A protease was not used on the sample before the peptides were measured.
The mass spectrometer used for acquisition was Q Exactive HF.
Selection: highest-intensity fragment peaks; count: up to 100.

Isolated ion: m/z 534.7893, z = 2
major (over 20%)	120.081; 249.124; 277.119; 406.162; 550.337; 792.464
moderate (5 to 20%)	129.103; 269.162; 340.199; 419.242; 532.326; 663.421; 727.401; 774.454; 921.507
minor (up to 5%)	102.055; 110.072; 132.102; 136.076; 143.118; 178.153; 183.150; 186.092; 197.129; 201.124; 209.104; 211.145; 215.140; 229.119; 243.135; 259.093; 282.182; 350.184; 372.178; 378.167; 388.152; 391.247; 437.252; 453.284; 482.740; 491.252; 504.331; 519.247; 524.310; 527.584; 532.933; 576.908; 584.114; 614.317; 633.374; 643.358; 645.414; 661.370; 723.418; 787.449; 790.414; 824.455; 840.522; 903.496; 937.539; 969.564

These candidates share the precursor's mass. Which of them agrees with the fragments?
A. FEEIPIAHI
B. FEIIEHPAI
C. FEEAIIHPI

A. Ion types: b and y; matched: 11 for A, 6 for B and 6 for C.

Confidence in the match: 0.99
Fragment assignments:
- y1, 132.10
- y2, 269.16
- y3, 340.20
- y4, 453.28
- y5, 550.34
- y6, 663.42
- y7, 792.46
- y8, 921.51
- b2, 277.12
- b3, 406.16
- b4, 519.25
- y7-H2O, 774.45
- y8-H2O, 903.50
- b3-H2O, 388.15
- a2, 249.12
- a3, 378.17
- a4, 491.25
- internal-IP-CO, 183.15
- internal-AH, 209.10
- internal-IP, 211.15
- internal-EI-CO, 215.14
- internal-EI, 243.14
- internal-EE, 259.09
- internal-PIA, 282.18
- internal-EEI, 372.18
- internal-PIAH, 419.24
- immonium E, 102.06
- immonium H, 110.07
- immonium F, 120.08